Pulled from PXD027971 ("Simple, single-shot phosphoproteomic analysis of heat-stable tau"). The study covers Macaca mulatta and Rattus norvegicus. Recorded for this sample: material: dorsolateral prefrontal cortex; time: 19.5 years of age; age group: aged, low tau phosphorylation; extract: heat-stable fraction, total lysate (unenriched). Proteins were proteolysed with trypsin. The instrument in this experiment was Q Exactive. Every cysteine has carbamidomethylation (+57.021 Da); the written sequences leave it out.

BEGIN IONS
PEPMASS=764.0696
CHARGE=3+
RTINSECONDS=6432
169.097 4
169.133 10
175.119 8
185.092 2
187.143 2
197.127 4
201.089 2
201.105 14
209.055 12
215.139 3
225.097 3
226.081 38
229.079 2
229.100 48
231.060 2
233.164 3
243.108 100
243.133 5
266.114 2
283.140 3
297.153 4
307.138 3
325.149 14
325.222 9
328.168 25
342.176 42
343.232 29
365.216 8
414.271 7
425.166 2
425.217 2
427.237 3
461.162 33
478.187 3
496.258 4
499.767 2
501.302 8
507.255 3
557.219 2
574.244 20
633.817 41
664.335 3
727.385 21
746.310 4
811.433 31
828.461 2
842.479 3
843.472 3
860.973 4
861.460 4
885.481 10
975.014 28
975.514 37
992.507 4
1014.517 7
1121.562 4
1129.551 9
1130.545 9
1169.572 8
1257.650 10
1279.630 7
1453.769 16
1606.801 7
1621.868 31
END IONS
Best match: NQVPMVPAPVKDEGPMVSAPVK
Conf.: firm
Other candidates: none close
Formula: C101H168N26O30S2
Monoisotopic mass: 2289.1861 Da
Explained intensity: 74%
Backbone bonds with an ion: 13 of 21
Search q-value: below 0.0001
Order not fixed by the main ion series: N1-Q2, P4-M5, P7-A8, P9-V10, P15-V17, P20-K22
Assigned peaks:
int. PA: 169.097
int. VP-CO: 169.133
int. VP: 197.127
int. PM-CO: 201.105
b(2)-H2O: 225.097
b(2)-NH3: 226.081
int. PM: 229.100
b(2): 243.108
b(3)-NH3: 325.149
y(3)-H2O: 325.222
int. VPM: 328.168
b(3): 342.176
y(3): 343.232
int. VPAP: 365.216
y(4): 414.271
int. PMVP: 425.217
int. VPMV: 427.237
int. PMVPA: 496.258
y(5): 501.302
y(14)++: 727.385
y(16)++: 811.433
y(8): 828.461
y(17)++: 860.973
y(9): 885.481
y(19)++: 975.014
y(19)++ M+1: 975.514
y(10): 1014.517
y(11): 1129.551
y(11) M+1: 1130.545
y(12): 1257.650
y(14): 1453.769
y(16): 1621.868